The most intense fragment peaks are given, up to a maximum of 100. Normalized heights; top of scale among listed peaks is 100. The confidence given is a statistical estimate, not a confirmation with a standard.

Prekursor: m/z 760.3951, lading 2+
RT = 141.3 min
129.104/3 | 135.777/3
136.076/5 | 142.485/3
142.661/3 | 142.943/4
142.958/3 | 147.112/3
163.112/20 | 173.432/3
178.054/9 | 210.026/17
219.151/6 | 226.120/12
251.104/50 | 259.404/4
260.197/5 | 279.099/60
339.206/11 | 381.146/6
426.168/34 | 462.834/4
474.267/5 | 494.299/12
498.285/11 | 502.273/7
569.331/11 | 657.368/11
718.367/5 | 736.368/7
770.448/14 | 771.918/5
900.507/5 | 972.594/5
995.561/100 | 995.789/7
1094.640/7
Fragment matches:
147.112 y1
260.197 y2
494.299 y4
657.368 y5
770.448 y6
995.561 y8
498.285 y8^2
1094.640 y9
279.099 b2
426.168 b3
129.104 y1-18
251.104 a2
226.120 int(PQ)
339.206 int(PQL)
736.368 int(PQLYSF)
136.076 immonium Y
Plausible peptides:
* DYFVPQLYSFLK, probability 0.99
Molecular formula: C76H106N14O19 | Theoretical neutral mass: 1518.7759 Da | Error: -0.1 ppm | Bonds covered: 8 of 11 | Source protein: Inter-alpha-trypsin inhibitor heavy chain H2 (ITIH2, P19823) | Location: 933-944 | Taxon: Homo sapiens | Measured neutral mass: 1518.776 Da | Order not fixed by the main ion series: D1-Y2, P5-Q6, S9-F10

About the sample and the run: Sampled organism(s): Homo sapiens. enzyme=trypsin. MS2 fragmentation method: HCD.